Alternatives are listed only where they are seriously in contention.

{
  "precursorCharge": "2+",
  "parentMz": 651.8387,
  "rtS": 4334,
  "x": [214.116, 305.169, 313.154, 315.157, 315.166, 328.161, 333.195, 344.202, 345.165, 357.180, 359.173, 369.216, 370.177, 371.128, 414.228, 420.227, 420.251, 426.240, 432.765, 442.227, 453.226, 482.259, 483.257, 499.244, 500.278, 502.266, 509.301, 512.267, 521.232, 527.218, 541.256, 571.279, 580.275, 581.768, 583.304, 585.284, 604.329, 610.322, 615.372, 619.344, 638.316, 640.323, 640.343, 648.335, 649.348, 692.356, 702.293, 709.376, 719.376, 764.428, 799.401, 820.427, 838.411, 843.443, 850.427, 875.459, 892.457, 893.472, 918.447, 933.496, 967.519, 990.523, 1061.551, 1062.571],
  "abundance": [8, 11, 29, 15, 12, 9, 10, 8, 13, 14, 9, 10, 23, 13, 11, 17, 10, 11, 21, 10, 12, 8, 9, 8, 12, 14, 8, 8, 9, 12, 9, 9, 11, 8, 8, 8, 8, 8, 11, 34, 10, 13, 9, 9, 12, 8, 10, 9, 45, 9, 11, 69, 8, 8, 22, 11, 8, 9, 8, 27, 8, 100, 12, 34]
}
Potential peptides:
  (+42.01)-AGAAGLTAEVSWK, firm, 99%
Modifications: acetylation on the N-terminus
Molecular formula: C58H91N15O19
Calculated monoisotopic mass: 1301.6616 Da
Bonds covered: 8 of 12
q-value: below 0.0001
From protein: Phosphorylase b kinase regulatory subunit beta (PHKB, Q93100)
Precursor neutral mass: 1301.663 Da
Peak identities:
990.52  y(9)
820.43  y(7)
719.38  y(6)
313.15  b(4)
933.50  y(8)
370.18  b(5)
420.23  y(3)
502.27  y(4)-NH3
1061.55  y(10)
333.20  y(2)
483.26  b(6)
648.34  y(5)
214.12  a(3)

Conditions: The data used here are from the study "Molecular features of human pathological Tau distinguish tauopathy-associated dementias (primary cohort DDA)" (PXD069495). The sample was taken from Homo sapiens. Conditions of this sample: material: cerebral cortex; clinical group: Alzheimer disease; extract: sarkosyl-insoluble fraction. Digestion was done with trypsin. Measurements were performed with timsTOF Pro as the instrument.